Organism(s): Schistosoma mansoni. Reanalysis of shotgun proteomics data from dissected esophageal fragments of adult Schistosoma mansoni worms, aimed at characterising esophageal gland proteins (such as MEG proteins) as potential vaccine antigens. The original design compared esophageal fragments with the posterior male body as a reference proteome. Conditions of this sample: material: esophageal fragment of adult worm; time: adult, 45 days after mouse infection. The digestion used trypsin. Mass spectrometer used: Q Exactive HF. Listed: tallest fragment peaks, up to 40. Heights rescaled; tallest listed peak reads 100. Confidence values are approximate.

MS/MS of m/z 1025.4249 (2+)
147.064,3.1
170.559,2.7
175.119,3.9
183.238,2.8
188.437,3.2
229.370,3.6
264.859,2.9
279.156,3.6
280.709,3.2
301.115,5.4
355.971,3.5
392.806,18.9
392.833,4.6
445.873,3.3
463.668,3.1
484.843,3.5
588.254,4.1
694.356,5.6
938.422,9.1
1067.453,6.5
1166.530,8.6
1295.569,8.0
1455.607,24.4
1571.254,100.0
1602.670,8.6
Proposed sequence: GNEFFC(cam)EVEEDYIQDR
P(correct): 99%
Other possibilities: none
PTMs: carbamidomethylation on C6
Molecular formula: C88H124N22O33S
Calculated mass: 2048.8422 Da
Backbone bonds with an ion: 9 of 15
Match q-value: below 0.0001
Species: Schistosoma mansoni
Measured neutral mass: 2048.835 Da
Annotation: y11 = 1455.61; y7 = 938.42; y9 = 1166.53; y12 = 1602.67; y10 = 1295.57; y8 = 1067.45; y5 = 694.36; b3 = 301.12; y1 = 175.12